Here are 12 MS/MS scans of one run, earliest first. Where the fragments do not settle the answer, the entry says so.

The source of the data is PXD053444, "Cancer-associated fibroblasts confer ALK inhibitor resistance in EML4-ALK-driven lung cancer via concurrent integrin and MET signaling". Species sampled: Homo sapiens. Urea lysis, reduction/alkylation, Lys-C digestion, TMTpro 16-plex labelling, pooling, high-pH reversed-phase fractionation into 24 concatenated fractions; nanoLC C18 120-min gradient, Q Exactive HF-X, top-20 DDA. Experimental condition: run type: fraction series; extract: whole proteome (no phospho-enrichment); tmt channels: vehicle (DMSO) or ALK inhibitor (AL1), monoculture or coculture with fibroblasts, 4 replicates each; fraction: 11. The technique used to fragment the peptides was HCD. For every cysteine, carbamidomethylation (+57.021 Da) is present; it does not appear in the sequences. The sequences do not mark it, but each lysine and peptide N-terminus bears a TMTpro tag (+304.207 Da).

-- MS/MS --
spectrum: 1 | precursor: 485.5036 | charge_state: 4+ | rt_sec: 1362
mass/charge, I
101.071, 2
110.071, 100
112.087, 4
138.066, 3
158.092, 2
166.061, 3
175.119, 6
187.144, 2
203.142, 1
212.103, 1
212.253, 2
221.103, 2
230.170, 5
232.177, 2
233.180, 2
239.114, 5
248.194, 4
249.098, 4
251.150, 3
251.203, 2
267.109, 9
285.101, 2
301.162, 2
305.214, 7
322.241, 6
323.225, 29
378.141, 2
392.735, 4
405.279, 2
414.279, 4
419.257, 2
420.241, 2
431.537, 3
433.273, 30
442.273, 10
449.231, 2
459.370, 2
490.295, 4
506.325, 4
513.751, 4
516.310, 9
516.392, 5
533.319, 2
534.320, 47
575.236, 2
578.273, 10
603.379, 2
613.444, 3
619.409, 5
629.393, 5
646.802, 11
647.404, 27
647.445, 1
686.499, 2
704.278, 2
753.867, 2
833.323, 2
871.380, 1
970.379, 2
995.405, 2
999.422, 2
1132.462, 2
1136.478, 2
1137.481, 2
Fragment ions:
  175.119 y1 +R
  513.751 y9^2+
  578.273 y10^2+ +E
  646.802 y11^2+ +H
  431.537 y11^3+
  753.867 y13^2+ +TL
  433.273 b1 +Q
  534.320 b2 +T
  647.404 b3 +L
  392.735 b4^2+ +H
  158.092 y1-NH3
  516.310 b2-H2O
  629.393 b3-H2O
  405.279 a1
  506.325 a2
  619.409 a3
  239.114 internal-HE-CO
  249.098 internal-HE-H2O
  251.150 internal-LH
  267.109 internal-HE
  101.071 Imm-Q
  110.071 Imm-H
  112.087 Imm-R-NH3
  305.214 intact tag
Plausible peptides:
#1 QTLHEGALEQEHSR (confidence 40%)
#2 QTHLEGALEQEHSR (confidence 35%)
Measured neutral mass: 1937.985 Da

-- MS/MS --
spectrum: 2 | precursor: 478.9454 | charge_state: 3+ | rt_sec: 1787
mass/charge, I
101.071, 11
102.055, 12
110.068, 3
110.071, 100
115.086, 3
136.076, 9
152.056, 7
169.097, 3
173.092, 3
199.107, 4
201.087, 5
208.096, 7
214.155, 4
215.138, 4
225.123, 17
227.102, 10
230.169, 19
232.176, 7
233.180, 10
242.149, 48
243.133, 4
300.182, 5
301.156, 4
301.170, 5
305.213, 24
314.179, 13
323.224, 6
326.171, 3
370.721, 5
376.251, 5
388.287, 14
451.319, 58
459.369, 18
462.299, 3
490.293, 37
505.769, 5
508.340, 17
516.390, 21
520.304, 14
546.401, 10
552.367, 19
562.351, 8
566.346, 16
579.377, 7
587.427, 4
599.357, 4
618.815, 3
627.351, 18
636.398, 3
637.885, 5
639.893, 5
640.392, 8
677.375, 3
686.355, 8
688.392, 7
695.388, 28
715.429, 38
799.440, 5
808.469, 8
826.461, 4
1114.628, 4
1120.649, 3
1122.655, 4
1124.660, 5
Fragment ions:
  451.319 y1 +K
  566.346 y2 +D
  695.388 y3 +E
  808.469 y4 +L
  376.251 b1 +A
  490.293 b2 +N
  627.351 b3 +H
  314.179 b3^2+
  370.721 b4^2+ +L
  677.375 y3-H2O
  462.299 a2
  599.357 a3
  102.055 Imm-E
  110.071 Imm-H
  305.213 intact tag
Plausible peptides:
#1 ANHLEDK (confidence 99%)
Mods: only the fixed ones; Measured neutral mass: 1433.814 Da

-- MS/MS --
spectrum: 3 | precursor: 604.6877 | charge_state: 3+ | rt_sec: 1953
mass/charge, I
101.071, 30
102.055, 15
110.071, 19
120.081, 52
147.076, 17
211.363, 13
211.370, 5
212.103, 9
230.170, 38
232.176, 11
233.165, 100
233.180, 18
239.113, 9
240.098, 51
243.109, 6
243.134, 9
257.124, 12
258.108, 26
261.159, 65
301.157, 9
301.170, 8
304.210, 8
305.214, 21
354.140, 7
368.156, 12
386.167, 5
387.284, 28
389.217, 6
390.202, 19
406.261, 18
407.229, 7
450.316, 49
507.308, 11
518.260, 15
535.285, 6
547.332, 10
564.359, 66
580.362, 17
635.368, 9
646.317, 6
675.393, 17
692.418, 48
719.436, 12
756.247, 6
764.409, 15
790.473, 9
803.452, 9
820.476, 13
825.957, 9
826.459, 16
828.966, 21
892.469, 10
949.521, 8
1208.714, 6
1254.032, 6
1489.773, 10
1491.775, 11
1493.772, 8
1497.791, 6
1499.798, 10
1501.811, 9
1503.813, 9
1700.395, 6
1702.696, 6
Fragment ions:
  580.362 y2 +EK
  406.261 b1 +T
  507.308 b2 +T
  635.368 b3 +Q
  764.409 b4 +E
  892.469 b5 +Q
  719.436 y3-NH3
  790.473 y4-NH3
  101.071 Imm-Q
  102.055 Imm-E
  305.214 intact tag
Plausible peptides:
#1 TTQEQLAREK (confidence 90%)
Mods: only the fixed ones; Measured neutral mass: 1811.041 Da

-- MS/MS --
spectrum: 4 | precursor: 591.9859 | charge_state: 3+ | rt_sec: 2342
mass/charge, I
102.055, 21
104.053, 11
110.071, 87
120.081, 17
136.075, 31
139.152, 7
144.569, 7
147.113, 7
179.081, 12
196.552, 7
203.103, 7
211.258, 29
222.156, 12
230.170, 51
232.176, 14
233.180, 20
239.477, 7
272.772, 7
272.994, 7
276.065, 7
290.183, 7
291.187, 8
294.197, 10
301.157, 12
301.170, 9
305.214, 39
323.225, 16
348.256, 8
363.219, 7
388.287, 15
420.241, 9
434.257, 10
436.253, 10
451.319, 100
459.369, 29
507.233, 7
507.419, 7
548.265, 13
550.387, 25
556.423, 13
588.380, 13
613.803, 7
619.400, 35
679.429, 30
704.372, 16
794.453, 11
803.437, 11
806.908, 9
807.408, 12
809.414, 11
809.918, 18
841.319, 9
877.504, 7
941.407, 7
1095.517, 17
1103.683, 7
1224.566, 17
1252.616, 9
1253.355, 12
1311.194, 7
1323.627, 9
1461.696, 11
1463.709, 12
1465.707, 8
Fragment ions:
  451.319 y1 +K
  550.387 y2 +V
  679.429 y3 +E
  794.453 y4 +D
  436.253 b1 +M
  1095.517 b6
  548.265 b6^2+
  1224.566 b7 +E
  1323.627 b8 +V
  704.372 b3-NH3
  803.437 b4-NH3
  102.055 Imm-E
  104.053 Imm-M
  305.214 intact tag
Plausible peptides:
#1 MREVCDEVK (confidence 98%)
Mods: only the fixed ones; Measured neutral mass: 1772.936 Da

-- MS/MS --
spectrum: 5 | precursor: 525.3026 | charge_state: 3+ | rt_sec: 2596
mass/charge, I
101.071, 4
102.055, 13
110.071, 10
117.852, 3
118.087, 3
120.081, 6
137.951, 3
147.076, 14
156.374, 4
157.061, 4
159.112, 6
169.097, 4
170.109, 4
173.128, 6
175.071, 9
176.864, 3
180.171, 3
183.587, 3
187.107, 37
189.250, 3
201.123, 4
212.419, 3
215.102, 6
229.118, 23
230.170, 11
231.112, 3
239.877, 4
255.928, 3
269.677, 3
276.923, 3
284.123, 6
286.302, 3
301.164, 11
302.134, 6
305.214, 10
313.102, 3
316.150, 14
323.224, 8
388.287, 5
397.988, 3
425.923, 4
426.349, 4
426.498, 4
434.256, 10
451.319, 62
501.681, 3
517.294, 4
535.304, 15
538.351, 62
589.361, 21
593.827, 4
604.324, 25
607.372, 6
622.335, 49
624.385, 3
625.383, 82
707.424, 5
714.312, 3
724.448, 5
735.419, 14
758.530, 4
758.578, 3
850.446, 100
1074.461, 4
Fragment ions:
  451.319 y1 +K
  538.351 y2 +S
  269.677 y2^2+
  625.383 y3 +S
  724.448 y4 +V
  434.256 b1 +E
  535.304 b2 +T
  622.335 b3 +S
  735.419 b4 +L
  850.446 b5 +D
  607.372 y3-H2O
  707.424 y4-NH3
  517.294 b2-H2O
  604.324 b3-H2O
  147.076 internal-SS-CO
  157.061 internal-SS-H2O
  159.112 internal-VS-CO
  169.097 internal-VS-H2O
  173.128 internal-SL-CO
  175.071 internal-SS
  187.107 internal-VS
  201.123 internal-SL
  215.102 internal-DV
  229.118 internal-LD
  284.123 internal-DVS-H2O
  302.134 internal-DVS
  316.150 internal-SLD
  102.055 Imm-E
  305.214 intact tag
Plausible peptides:
#1 ETSLDVSSK (confidence 99%)
Mods: only the fixed ones; Measured neutral mass: 1572.886 Da

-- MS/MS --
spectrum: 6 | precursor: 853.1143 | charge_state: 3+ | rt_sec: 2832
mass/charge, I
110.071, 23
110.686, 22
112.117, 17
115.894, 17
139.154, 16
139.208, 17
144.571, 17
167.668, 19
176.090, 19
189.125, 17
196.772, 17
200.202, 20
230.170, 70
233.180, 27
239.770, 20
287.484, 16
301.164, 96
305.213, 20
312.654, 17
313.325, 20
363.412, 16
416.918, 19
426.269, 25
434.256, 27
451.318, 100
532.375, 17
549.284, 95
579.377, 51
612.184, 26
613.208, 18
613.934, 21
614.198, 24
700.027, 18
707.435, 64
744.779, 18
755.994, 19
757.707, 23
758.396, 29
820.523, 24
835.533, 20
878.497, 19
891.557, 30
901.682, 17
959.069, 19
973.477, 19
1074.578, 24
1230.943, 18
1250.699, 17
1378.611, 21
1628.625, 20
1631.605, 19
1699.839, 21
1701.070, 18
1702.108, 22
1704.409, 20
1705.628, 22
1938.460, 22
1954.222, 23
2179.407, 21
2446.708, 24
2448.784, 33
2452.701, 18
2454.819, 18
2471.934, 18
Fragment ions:
  451.318 y1 +K
  579.377 y2 +Q
  707.435 y3 +Q
  820.523 y4 +L
  891.557 y5 +A
  434.256 b1 +E
  549.284 b2 +D
  110.071 Imm-H
  305.213 intact tag
Plausible peptides:
#1 EDGGFRHSEAFEALQQK (confidence 90%)
Mods: only the fixed ones; Measured neutral mass: 2556.321 Da

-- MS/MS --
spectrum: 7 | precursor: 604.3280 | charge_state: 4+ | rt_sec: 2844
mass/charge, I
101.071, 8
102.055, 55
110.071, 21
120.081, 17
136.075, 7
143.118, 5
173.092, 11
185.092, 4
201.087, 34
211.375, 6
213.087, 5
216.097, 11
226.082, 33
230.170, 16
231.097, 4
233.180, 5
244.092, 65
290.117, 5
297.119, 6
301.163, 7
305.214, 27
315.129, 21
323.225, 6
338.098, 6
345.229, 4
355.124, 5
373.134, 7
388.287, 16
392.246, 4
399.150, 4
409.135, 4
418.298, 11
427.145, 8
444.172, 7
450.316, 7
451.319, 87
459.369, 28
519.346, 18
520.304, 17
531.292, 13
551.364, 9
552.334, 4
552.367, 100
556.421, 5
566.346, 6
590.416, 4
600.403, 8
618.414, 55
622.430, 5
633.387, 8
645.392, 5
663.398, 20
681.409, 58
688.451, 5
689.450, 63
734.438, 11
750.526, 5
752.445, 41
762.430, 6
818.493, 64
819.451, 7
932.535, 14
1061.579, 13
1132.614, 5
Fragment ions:
  451.319 y1 +K
  392.246 b1 +S
  520.304 b2 +Q
  633.387 b3 +L
  762.430 b4 +E
  819.451 b5 +G
  932.535 b6 +L
  1061.579 b7 +E
  734.438 a4
  101.071 Imm-Q
  102.055 Imm-E
  305.214 intact tag
Plausible peptides:
#1 SQLEGLEESVRDRCK (confidence 90%)
Mods: only the fixed ones; Measured neutral mass: 2413.283 Da

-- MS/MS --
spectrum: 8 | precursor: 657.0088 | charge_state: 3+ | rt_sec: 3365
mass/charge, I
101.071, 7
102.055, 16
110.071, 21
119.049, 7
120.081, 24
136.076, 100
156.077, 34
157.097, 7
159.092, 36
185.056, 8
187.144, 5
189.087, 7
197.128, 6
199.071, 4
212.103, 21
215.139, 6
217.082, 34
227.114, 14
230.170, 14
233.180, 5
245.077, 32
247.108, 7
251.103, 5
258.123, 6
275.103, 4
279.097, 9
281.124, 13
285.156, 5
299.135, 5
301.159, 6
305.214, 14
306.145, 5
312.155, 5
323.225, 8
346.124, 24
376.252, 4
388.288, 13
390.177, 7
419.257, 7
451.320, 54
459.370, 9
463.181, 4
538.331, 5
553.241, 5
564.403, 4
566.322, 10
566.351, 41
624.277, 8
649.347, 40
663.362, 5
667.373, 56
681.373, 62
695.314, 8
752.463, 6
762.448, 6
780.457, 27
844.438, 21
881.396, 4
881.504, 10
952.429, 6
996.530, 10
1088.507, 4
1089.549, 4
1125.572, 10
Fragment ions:
  451.320 y1 +K
  566.351 y2 +D
  681.373 y3 +D
  844.438 y4 +Y
  1088.507 y6 +DE
  419.257 b2 +GG
  566.322 b3 +F
  667.373 b4 +T
  780.457 b5 +I
  881.504 b6 +T
  996.530 b7 +D
  1125.572 b8 +E
  663.362 y3-H2O
  762.448 b5-H2O
  538.331 a3
  752.463 a5
  187.144 internal-TI-CO
  189.087 internal-TD-CO
  197.128 internal-TI-H2O
  199.071 internal-TD-H2O
  215.139 internal-TI
  217.082 internal-TD
  245.077 internal-DE
  251.103 internal-YD-CO
  279.097 internal-YD
  306.145 internal-GFT
  346.124 internal-TDE
  102.055 Imm-E
  120.081 Imm-F
  136.076 Imm-Y
  305.214 intact tag
Plausible peptides:
#1 GGFTITDEYDDK (confidence 99%)
Mods: only the fixed ones; Measured neutral mass: 1968.005 Da

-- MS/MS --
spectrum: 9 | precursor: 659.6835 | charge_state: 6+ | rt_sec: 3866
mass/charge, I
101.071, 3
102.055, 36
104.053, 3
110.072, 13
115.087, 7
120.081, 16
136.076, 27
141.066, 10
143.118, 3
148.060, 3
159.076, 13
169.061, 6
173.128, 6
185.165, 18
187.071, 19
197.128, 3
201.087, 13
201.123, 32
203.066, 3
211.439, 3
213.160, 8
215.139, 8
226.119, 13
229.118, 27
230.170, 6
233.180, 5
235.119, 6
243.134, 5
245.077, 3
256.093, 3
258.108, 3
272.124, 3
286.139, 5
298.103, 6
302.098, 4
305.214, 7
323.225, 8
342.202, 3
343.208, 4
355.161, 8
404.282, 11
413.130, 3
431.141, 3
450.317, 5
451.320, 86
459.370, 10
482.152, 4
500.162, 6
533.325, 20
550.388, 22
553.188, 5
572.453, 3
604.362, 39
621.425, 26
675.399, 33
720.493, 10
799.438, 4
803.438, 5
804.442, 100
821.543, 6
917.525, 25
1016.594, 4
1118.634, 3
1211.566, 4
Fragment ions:
  451.320 y1 +K
  550.388 y2 +V
  621.425 y3 +A
  720.493 y4 +V
  821.543 y5 +T
  799.438 y12^2+
  404.282 b1 +V
  533.325 b2 +E
  604.362 b3 +A
  675.399 b4 +A
  804.442 b5 +E
  917.525 b6 +I
  1016.594 b7 +V
  141.066 internal-SA-H2O
  159.076 internal-SA
  169.061 internal-EG-H2O
  173.128 internal-TV-CO
  185.165 internal-IV-CO
  187.071 internal-EG
  197.128 internal-VP
  201.087 internal-EA
  201.123 internal-TV
  203.066 internal-DS
  213.160 internal-IV
  215.139 internal-EI-CO
  226.119 internal-PQ
  229.118 internal-VE
  235.119 internal-PH
  243.134 internal-EI
  245.077 internal-ED
  258.108 internal-QE
  272.124 internal-EAA
  286.139 internal-VEG
  302.098 internal-GED
  342.202 internal-EIV
  343.208 internal-SVR
  355.161 internal-PQE
  431.141 internal-EGED
  101.071 Imm-Q
  102.055 Imm-E
  104.053 Imm-M
  110.072 Imm-H
  120.081 Imm-F
  136.076 Imm-Y
  305.214 intact tag
Plausible peptides:
#1 VEAAEIVEGEDSAYSVRFVPQEMGPHTVAVK (confidence 90%)
Mods: only the fixed ones; Measured neutral mass: 3952.057 Da

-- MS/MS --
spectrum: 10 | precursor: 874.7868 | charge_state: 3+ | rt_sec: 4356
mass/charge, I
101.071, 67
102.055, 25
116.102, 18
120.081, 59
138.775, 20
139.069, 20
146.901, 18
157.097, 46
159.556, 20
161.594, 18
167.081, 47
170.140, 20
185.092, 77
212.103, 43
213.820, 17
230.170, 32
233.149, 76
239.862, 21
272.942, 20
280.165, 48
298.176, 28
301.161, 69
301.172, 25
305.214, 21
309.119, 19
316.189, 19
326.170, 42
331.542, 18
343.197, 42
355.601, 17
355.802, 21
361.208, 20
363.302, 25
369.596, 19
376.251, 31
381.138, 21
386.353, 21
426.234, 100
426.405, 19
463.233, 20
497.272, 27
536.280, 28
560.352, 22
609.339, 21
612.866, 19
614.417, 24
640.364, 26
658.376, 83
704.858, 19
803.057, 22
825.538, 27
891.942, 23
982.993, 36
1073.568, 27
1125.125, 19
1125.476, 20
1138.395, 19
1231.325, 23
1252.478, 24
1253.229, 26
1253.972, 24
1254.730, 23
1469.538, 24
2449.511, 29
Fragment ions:
  233.149 y2 +TL
  361.208 y3 +Q
  658.376 y6 +PSL
  376.251 b1 +A
  536.280 b2 +C
  982.993 b14^2+
  343.197 y3-H2O
  640.364 y6-H2O
  280.165 internal-PSL-H2O
  298.176 internal-PSL
  426.234 internal-PSLQ
  101.071 Imm-Q
  102.055 Imm-E
  120.081 Imm-F
  305.214 intact tag
Plausible peptides:
#1 ACEQFLLDNRNDLAPSLQTL (confidence 90%)
Mods: only the fixed ones; Measured neutral mass: 2621.339 Da

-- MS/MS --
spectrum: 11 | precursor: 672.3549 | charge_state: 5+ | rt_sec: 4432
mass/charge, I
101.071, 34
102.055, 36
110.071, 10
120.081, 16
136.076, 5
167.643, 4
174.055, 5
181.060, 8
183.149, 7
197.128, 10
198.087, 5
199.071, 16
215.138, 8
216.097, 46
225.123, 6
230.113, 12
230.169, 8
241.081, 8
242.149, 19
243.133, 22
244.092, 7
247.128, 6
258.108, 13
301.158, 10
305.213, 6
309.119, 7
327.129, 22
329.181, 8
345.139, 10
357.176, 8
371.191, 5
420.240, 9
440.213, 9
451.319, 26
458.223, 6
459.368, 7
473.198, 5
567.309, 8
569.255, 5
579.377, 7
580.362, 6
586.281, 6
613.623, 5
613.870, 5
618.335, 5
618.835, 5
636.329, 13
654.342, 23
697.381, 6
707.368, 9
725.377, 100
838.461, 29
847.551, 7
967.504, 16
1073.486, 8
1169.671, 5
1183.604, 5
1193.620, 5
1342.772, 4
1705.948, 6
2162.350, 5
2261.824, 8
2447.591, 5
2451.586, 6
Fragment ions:
  451.319 y1 +K
  579.377 y2 +Q
  618.335 y7^2+
  420.240 b1 +D
  567.309 b2 +F
  654.342 b3 +S
  725.377 b4 +A
  838.461 b5 +L
  967.504 b6 +E
  636.329 b3-H2O
  707.368 b4-H2O
  697.381 a4
  327.129 internal-ESQ-H2O
  329.181 internal-SQL
  345.139 internal-ESQ
  357.176 internal-LQD
  371.191 internal-QEL
  458.223 internal-LESQ
  473.198 internal-QDTQ
  101.071 Imm-Q
  102.055 Imm-E
  120.081 Imm-F
  305.213 intact tag
  618.835 y7^2+ iso1
Plausible peptides:
#1 DFSALESQLQDTQELLQEENRQK (confidence 90%)
Mods: only the fixed ones; Measured neutral mass: 3356.738 Da

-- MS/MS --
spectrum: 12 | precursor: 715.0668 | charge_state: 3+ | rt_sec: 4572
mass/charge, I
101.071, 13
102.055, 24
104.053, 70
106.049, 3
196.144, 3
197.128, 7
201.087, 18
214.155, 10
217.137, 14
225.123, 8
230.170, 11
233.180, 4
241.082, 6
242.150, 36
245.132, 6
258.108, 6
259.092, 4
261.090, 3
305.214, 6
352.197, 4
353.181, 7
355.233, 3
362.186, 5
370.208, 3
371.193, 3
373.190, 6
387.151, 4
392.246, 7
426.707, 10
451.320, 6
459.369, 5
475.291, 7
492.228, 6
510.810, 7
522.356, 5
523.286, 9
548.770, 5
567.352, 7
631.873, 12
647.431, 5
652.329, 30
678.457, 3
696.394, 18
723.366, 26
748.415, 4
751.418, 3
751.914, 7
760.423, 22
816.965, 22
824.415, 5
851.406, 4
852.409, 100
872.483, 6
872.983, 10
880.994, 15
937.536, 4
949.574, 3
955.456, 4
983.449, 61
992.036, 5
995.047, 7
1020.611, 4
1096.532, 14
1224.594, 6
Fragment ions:
  451.320 y1 +K
  392.246 b1 +S
  523.286 b2 +M
  652.329 b3 +E
  723.366 b4 +A
  102.055 Imm-E
  104.053 Imm-M
  305.214 intact tag
Plausible peptides:
#1 SMEAIFLAHGPSFK (confidence 90%)
Mods: only the fixed ones; Measured neutral mass: 2142.179 Da